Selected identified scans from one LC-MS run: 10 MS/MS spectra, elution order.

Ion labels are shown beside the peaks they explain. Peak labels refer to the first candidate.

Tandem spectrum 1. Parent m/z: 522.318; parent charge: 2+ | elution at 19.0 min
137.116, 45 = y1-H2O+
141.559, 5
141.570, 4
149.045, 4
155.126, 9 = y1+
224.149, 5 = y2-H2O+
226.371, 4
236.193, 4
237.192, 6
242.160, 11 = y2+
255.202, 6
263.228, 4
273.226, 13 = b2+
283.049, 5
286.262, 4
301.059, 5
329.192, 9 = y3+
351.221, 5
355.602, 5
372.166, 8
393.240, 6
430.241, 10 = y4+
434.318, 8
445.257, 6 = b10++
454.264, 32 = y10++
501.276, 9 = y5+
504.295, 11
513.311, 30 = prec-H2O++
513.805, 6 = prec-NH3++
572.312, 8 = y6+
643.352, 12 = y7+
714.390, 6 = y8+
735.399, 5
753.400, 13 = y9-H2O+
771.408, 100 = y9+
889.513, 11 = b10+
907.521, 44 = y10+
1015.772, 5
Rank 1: K[Label:13C(6)15N(2)]K[Label:13C(6)15N(2)]GAAAATSSK[Label:13C(6)15N(2)] [0.99]
Formula: C24[13C]18H78N8[15N]6O15; Bonds covered: 10 of 10; Neutral mass: 1042.621 Da

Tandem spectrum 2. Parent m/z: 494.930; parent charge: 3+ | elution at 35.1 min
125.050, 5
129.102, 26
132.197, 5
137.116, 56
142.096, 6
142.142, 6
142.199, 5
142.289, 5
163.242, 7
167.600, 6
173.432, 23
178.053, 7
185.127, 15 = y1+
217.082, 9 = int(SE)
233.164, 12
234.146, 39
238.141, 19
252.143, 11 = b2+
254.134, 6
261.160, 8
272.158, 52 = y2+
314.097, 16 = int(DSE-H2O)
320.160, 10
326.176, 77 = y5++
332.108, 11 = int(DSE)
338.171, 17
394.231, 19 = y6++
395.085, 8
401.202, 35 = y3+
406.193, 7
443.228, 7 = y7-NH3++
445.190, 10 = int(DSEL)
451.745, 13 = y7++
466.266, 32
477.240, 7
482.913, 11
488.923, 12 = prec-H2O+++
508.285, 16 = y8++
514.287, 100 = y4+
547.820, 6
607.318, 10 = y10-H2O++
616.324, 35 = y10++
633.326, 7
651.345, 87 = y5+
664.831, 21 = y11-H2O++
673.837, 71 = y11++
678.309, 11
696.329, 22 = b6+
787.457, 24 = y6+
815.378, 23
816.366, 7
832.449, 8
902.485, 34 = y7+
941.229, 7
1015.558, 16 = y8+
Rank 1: K[Label:13C(6)15N(2)]DSELDK[Label:13C(6)15N(2)]HLESR[Label:13C(6)15N(4)] [0.99]
Formula: C42[13C]18H101N11[15N]8O23; Bonds covered: 10 of 11; Neutral mass: 1481.768 Da

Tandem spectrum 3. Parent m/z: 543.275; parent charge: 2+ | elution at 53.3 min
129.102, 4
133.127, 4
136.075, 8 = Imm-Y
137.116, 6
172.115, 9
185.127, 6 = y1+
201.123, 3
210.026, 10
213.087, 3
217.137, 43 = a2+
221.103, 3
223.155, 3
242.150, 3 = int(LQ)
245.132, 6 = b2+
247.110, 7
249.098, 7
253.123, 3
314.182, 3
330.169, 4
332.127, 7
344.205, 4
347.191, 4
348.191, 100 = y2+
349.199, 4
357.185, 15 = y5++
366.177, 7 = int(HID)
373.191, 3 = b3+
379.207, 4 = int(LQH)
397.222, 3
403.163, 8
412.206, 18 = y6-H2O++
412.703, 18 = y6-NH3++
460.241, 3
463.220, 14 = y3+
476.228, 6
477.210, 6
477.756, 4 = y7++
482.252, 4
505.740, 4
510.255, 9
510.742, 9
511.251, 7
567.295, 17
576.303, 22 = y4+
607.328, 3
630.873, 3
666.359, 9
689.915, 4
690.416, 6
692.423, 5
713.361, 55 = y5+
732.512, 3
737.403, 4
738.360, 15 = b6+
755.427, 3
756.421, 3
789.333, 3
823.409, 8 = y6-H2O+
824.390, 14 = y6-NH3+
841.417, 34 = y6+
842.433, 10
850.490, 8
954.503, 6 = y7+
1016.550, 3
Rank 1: MLQHIDYR[Label:13C(6)15N(4)] [0.99]
Formula: C41[13C]6H74N10[15N]4O13S; Bonds covered: 7 of 7; Neutral mass: 1084.535 Da

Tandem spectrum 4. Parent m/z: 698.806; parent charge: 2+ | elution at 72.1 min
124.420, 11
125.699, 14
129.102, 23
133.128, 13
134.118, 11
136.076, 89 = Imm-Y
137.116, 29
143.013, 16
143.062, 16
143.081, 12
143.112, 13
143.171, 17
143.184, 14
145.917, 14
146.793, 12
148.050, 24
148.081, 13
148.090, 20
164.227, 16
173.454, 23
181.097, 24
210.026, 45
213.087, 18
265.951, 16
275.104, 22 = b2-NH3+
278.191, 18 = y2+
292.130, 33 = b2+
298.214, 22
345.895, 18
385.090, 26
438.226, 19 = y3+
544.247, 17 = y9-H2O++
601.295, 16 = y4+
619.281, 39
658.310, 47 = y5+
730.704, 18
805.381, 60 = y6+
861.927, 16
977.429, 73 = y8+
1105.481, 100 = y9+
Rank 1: YQQGDFGYC[Carbamidomethyl]PR[Label:13C(6)] [0.99]
Formula: C55[13C]6H83N17O19S; Bonds covered: 7 of 10; Neutral mass: 1395.597 Da

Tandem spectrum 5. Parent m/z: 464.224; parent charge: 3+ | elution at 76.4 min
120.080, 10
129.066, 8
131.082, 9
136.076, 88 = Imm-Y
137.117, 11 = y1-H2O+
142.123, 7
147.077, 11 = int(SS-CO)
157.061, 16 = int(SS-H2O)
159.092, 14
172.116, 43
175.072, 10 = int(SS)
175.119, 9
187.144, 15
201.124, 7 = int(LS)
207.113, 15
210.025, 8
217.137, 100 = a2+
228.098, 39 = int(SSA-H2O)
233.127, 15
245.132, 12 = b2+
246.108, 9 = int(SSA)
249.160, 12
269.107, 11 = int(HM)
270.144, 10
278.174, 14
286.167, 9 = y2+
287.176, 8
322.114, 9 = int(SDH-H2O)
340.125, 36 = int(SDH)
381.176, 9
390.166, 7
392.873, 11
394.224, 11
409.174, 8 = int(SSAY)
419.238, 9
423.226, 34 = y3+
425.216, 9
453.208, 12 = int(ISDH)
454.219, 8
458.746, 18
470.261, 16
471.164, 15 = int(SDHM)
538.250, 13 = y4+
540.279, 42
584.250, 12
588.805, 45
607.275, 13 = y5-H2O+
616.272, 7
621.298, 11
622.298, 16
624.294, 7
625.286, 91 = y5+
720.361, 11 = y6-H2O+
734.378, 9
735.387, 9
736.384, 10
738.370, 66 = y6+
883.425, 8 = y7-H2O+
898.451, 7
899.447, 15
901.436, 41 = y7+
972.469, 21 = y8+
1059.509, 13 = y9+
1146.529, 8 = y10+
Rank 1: MLSSAYISDHMK[Label:13C(6)15N(2)] [0.99]
Formula: C53[13C]6H95N13[15N]2O19S2; Bonds covered: 9 of 11; Neutral mass: 1389.650 Da

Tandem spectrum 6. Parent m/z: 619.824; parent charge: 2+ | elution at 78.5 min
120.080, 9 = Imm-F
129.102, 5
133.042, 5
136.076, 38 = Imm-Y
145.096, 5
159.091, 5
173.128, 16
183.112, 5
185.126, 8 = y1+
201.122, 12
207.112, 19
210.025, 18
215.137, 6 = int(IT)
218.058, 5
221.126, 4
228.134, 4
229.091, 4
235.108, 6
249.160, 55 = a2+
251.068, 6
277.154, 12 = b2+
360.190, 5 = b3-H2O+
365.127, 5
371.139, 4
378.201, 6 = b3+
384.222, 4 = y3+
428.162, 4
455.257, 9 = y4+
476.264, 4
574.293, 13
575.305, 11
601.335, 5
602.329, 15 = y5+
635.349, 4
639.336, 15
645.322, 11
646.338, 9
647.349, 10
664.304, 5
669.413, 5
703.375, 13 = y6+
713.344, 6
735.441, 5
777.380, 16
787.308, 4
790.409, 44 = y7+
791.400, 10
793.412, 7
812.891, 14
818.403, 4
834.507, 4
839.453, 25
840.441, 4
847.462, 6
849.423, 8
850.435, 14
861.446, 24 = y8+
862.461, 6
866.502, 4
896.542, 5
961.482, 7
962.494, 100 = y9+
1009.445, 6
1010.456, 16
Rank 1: YITASTFAQAR[Label:13C(6)15N(4)] [0.99]
Formula: C49[13C]6H85N11[15N]4O17; Bonds covered: 8 of 10; Neutral mass: 1237.633 Da

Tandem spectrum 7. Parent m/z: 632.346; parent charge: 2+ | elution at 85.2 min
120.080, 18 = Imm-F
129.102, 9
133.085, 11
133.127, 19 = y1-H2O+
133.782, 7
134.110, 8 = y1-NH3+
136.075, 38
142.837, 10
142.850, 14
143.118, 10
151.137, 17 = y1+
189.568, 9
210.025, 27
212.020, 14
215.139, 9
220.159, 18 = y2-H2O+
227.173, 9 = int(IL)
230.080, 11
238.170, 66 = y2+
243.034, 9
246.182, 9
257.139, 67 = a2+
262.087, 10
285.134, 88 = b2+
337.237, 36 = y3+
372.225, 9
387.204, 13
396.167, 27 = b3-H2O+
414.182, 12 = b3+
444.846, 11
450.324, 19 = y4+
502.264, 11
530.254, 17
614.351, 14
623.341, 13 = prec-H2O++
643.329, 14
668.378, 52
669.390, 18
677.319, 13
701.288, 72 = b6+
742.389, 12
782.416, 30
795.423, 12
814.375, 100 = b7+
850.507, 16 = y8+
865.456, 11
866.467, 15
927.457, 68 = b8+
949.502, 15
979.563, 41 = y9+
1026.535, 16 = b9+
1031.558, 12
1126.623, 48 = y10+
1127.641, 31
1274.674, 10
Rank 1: HFEATDILVSK[Label:2H(4)] [0.99]
Formula: C57H86[2H]4N14O18; Bonds covered: 8 of 10; Neutral mass: 1262.677 Da

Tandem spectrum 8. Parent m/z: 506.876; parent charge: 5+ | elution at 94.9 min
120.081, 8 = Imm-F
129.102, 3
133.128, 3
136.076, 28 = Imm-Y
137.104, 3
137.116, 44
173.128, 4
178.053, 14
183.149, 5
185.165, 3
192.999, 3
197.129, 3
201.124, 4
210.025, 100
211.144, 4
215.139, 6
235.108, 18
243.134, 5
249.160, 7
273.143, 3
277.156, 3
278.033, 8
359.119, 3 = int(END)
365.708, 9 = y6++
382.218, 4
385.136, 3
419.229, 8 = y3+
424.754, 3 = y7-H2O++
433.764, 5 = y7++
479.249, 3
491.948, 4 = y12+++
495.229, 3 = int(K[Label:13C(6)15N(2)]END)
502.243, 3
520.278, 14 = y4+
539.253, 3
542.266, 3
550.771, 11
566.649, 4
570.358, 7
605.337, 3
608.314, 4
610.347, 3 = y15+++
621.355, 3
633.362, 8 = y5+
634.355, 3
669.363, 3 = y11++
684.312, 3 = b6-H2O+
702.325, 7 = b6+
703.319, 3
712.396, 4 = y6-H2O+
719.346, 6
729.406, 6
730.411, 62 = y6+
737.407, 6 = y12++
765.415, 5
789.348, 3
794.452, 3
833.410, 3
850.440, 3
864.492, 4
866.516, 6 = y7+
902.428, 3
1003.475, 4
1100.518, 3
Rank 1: YK[Label:13C(6)15N(2)]DGTELELK[Label:13C(6)15N(2)]ENDIK[Label:13C(6)15N(2)]PLTSFR[Label:13C(6)15N(4)] [0.90]
Formula: C87[13C]24H178N18[15N]10O37; Bonds covered: 8 of 20; Neutral mass: 2529.344 Da

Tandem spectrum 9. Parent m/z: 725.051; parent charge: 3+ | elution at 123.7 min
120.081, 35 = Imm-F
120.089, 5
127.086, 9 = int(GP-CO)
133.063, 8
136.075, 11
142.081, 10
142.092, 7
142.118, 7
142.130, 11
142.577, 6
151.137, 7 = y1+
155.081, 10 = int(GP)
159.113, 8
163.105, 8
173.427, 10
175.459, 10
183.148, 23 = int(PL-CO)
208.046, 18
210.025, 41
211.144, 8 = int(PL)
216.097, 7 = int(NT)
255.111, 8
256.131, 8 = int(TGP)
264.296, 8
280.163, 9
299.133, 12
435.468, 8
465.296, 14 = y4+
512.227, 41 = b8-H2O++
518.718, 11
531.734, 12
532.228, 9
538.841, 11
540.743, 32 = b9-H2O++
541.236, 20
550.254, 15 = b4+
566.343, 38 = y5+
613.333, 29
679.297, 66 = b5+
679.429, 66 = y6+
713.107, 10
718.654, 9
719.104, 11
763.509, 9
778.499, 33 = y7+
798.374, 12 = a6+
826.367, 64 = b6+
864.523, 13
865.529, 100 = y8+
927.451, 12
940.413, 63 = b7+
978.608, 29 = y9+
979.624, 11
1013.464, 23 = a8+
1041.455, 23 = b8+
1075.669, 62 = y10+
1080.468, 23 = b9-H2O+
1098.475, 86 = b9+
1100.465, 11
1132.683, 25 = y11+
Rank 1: R[Label:13C(6)]EEEEFNTGPLSVLTQSVK[Label:2H(4)] [0.99]
Formula: C87[13C]6H147[2H]4N25O34; Bonds covered: 13 of 18; Neutral mass: 2172.131 Da

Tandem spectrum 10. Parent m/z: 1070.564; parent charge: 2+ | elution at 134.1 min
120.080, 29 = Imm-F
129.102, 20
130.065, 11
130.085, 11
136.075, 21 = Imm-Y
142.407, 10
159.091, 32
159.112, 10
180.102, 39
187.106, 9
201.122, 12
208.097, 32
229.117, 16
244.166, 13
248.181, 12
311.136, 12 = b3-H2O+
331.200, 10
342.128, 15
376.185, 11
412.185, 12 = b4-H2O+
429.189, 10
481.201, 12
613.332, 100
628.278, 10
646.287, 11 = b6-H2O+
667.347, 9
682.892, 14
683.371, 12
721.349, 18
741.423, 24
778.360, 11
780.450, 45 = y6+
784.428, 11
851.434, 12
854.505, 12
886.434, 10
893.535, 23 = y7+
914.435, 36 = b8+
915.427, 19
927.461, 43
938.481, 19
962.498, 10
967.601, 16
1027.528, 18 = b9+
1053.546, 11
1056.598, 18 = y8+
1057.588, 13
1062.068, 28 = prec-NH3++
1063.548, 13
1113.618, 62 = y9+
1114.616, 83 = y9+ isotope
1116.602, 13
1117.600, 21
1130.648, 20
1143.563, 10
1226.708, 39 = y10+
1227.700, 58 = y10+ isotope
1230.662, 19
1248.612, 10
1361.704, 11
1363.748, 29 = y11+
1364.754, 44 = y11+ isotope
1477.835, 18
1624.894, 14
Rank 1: EAQTSFLHLGYLPNQLFR[Label:13C(6)] [0.90]
Formula: C93[13C]6H148N26O27; Bonds covered: 6 of 17; Neutral mass: 2139.113 Da

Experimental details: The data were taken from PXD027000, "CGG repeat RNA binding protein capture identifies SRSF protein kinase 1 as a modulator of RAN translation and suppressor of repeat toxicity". Species sampled: Homo sapiens. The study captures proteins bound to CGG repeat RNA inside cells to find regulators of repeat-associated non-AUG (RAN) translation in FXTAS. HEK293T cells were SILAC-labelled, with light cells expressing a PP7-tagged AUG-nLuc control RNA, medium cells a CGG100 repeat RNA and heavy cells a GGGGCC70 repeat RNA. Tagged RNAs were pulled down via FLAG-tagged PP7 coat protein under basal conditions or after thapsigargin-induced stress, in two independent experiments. Conditions of this sample: strain: HEK293T; material: cells; extract: FLAG pull-down of PP7-tagged RNA. Digestion: trypsin. Acquisition: HCD on Orbitrap Fusion.